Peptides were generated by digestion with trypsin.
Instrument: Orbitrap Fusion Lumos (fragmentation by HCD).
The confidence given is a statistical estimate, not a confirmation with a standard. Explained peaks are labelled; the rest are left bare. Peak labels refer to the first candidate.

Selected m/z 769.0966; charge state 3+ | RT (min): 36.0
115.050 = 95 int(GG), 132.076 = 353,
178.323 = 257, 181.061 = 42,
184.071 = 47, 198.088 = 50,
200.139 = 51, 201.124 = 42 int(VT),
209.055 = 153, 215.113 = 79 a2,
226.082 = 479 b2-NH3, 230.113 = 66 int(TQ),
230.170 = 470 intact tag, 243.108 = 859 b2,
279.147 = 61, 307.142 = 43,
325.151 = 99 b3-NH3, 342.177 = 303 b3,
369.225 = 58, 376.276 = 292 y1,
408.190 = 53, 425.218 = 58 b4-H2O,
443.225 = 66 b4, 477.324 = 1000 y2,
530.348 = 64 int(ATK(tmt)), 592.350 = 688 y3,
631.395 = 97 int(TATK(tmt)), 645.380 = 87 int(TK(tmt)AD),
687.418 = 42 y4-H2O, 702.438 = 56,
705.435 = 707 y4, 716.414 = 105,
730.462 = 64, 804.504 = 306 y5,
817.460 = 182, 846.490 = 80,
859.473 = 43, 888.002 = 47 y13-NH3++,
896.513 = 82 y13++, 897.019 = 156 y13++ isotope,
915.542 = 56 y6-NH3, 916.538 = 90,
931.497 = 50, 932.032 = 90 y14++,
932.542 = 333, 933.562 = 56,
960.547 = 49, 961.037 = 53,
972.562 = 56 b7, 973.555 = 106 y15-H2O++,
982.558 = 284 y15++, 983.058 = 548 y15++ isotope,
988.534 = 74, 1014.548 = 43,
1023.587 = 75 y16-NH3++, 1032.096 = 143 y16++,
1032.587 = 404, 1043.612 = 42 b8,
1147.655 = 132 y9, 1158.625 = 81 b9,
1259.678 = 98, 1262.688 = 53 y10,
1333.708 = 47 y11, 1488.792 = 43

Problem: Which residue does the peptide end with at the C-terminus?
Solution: Lysine (K).

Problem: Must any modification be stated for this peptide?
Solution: Yes. To report: a TMT 6/10/11-plex tag on K7 and a TMT 6/10/11-plex tag on K18.

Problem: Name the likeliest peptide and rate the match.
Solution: NQVTATK(tmt)ADGGTQVIDTK(tmt) [99%]

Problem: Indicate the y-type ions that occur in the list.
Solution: y1, y2, y3, y4, y5, y9, y10, y11, y13, y14, y15 and y16.

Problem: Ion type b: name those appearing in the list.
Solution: b2, b3, b4, b7, b8 and b9.

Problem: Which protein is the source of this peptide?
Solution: Dihydrolipoyl dehydrogenase, mitochondrial (DLD, P09622), residues 160 to 177.